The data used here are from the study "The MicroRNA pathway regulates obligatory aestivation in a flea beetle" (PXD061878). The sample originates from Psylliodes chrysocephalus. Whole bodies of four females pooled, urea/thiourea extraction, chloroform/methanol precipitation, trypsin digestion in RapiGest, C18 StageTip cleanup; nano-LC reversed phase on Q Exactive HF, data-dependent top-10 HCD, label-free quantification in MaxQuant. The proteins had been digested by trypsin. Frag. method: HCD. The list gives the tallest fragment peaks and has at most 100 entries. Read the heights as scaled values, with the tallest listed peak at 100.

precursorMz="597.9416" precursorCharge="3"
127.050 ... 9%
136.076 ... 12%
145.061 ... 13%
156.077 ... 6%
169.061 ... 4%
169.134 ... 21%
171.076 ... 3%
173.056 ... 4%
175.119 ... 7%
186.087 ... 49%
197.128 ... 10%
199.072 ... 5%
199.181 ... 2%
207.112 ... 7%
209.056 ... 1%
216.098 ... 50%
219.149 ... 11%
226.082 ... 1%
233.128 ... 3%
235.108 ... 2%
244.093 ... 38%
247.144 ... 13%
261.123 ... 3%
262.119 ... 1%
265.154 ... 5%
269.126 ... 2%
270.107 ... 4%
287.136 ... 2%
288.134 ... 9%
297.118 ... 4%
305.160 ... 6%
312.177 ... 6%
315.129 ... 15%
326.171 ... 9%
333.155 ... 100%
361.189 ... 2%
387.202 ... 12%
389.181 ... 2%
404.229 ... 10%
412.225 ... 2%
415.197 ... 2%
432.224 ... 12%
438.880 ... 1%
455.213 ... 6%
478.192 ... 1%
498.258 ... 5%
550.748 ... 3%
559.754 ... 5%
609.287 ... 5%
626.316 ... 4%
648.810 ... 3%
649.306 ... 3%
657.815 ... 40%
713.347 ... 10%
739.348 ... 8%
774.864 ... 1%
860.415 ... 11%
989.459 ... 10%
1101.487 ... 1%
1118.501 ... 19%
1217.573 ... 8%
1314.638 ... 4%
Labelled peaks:
175.119 y1
312.177 y2
498.258 y3
626.316 y4
713.347 y5
860.415 y6
989.459 y7
1118.501 y8
559.754 y8^2+
1217.573 y9
609.287 y9^2+
657.815 y10^2+
739.348 y11^2+
774.864 y12^2+
173.056 b1
244.093 b2
315.129 b3
478.192 b4
550.748 y8-H2O^2+
648.810 y10-H2O^2+
649.306 y10-NH3^2+
226.082 b2-H2O
297.118 b3-H2O
145.061 a1
216.098 a2
287.136 a3
169.134 int. PV-CO
197.128 int. PV
207.112 int. AY-CO
233.128 int. YP-CO
235.108 int. AY
261.123 int. YP
326.171 int. PVE
455.213 int. PVEE
136.076 Y immonium
Ranking:
1) (cam)-DAAYPVEEFSQWHR - 0.70
2) D(cam)AAYPVEEFSQWHR - 0.15
The doubt is over which residue is modified.
Protein's organism: Psylliodes chrysocephalus
Precursor neutral mass: 1790.803 Da